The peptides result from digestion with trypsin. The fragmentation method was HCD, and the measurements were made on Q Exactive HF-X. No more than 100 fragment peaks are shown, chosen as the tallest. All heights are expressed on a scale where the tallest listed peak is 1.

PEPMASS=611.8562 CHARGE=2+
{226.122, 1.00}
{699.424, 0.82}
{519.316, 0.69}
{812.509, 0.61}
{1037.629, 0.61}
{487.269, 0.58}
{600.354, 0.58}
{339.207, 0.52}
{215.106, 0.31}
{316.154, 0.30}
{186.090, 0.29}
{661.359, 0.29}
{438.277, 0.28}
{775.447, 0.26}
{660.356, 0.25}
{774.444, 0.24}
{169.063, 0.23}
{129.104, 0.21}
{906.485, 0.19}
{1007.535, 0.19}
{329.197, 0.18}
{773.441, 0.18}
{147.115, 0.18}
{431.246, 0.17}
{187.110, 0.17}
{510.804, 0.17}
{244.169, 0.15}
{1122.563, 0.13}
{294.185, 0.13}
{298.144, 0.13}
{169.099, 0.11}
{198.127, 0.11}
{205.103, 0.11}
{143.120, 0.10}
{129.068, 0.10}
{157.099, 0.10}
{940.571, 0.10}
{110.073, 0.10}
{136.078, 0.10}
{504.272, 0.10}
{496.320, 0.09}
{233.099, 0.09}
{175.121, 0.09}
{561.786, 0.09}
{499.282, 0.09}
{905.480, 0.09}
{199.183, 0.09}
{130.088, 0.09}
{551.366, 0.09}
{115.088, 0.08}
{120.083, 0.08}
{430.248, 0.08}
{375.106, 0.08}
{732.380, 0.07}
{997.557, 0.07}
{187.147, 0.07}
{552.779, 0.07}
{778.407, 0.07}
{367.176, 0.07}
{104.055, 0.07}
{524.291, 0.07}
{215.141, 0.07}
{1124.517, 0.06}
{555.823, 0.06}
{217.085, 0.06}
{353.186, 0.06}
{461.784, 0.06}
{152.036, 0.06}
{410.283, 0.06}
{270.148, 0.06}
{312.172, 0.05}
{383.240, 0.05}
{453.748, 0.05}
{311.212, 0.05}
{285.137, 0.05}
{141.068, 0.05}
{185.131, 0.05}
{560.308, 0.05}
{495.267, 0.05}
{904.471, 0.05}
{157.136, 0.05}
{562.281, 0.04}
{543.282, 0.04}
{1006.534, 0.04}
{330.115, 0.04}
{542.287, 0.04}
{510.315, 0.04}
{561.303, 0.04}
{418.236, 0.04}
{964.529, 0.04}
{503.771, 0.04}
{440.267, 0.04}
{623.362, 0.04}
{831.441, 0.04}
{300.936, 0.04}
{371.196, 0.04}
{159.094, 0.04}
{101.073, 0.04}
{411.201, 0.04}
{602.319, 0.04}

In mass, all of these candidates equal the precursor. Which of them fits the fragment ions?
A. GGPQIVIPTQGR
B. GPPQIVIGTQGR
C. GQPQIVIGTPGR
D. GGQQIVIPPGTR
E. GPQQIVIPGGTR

C, which is GQPQIVIGTPGR. b and y ions with a match: 1 for A, 1 for B, 14 for C, 2 for D and 9 for E.

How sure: 0.99
Interpreted peaks: 101.073 (immonium Q) | 169.063 (b2-17) | 175.121 (y1) | 186.090 (b2) | 312.172 (y3-17) | 329.197 (y3) | 339.207 (internal PQI) | 411.201 (b4) | 430.248 (y4) | 438.277 (internal PQIV) | 461.784 (y9-18^2+) | 487.269 (y5) | 510.315 (y10-18^2+) | 510.804 (y10-17^2+) | 519.316 (y10^2+) | 524.291 (b5) | 551.366 (internal PQIVI) | 600.354 (y6) | 623.362 (b6) | 699.424 (y7) | 812.509 (y8) | 940.571 (y9) | 1037.629 (y10)